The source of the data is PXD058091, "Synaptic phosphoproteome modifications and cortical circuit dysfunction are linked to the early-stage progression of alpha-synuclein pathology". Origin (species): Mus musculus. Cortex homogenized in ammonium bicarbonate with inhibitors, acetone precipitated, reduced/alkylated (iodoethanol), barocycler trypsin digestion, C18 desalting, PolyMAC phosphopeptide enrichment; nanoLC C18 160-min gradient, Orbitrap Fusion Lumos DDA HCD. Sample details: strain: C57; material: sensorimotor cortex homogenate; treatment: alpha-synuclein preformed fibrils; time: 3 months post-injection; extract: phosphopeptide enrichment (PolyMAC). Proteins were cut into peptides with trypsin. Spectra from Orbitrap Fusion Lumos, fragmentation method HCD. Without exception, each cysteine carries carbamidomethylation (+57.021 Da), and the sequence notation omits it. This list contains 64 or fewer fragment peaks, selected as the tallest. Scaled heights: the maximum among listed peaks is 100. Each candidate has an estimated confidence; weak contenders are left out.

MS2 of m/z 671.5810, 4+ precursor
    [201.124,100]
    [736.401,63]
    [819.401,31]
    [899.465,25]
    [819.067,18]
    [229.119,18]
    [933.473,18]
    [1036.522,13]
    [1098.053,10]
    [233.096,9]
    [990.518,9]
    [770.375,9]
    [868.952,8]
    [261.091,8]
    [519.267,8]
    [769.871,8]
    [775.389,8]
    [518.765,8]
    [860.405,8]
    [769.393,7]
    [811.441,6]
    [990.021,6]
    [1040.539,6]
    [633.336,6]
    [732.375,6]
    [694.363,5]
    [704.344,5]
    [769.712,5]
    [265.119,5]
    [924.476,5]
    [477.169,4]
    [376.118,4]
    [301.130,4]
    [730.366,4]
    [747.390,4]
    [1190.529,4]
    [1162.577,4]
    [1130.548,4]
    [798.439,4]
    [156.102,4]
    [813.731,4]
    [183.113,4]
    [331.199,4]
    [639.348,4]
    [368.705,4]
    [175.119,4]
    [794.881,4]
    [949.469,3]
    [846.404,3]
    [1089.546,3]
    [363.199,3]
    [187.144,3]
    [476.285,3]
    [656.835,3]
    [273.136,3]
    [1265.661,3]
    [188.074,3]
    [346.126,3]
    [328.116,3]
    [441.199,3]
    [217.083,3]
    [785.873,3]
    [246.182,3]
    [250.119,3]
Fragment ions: 175.119 = y(1); 363.199 = y(3); 476.285 = y(4); 639.348 = y(5); 736.401 = y(6); 368.705 = y(6)++; 899.465 = y(7); 1036.522 = y(8); 518.765 = y(8)++; 1265.661 = y(10); 633.336 = y(10)++; 747.390 = y(12)++; 811.441 = y(13)++; 868.952 = y(14)++; 933.473 = y(15)++; 990.021 = y(16)++; 1040.539 = y(17)++; 1098.053 = y(18)++; 732.375 = y(18)+++; 1162.577 = y(19)++; 775.389 = y(19)+++; 819.067 = y(20)+++; 229.119 = b(2); 1190.529 = b(10); 924.476 = y(15)-H2O++; 1089.546 = y(18)-NH3++; 201.124 = a(2); 217.083 = internal DT; 233.096 = internal ME-CO; 261.091 = internal ME; 273.136 = internal HY-CO; 301.130 = internal HY; 328.116 = internal EDT-H2O; 346.126 = internal EDT; 376.118 = internal MED; 477.169 = internal MEDT; 519.267 = y(8)++ 13C; 819.401 = y(20)+++ 13C; 990.518 = y(16)++ 13C
Candidates:
1. DIMEDTIEDKLDTKHYPYISTR - secure
PTMs: none | Theoretical neutral mass: 2682.2847 Da | Precursor error: +3.8 ppm | Matched intensity: 81% | Bond coverage: 17 of 21 | Protein match: Syntaxin-binding protein 1 (Stxbp1, O08599) | Location: 484-505 | Precursor neutral mass: 2682.295 Da